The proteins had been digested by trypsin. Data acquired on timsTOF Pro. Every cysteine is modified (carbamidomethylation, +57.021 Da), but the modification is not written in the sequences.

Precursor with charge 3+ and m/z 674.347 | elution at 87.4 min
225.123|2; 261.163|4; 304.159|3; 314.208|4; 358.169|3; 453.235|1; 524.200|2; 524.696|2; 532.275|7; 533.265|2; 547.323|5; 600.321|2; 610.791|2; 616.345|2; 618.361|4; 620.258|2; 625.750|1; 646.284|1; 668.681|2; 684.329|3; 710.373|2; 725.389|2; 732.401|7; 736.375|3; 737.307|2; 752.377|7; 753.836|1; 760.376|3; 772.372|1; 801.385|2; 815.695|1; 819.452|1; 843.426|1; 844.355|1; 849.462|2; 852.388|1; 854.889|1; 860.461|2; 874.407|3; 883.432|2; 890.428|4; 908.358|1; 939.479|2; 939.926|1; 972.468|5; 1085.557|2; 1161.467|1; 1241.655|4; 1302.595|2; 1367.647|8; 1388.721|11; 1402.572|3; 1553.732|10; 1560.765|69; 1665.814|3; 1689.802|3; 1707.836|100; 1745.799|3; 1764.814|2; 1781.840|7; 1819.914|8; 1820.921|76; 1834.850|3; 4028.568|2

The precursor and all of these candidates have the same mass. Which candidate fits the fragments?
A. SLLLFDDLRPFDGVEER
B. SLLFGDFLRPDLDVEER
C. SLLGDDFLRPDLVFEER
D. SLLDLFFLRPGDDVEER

Option B. The number of matched b and y ions is 5 for A, 11 for B, 4 for C and 5 for D.

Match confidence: 0.99
Identified fragments: 304.16 (y2), 532.28 (y4), 760.38 (y6), 972.47 (y8), 1241.66 (y10), 1388.72 (y11), 752.38 (y12^2+), 1560.77 (y13), 1707.84 (y14), 1820.92 (y15), 314.21 (b3), 772.37 (y13-17^2+), 668.68 (p-17^3+)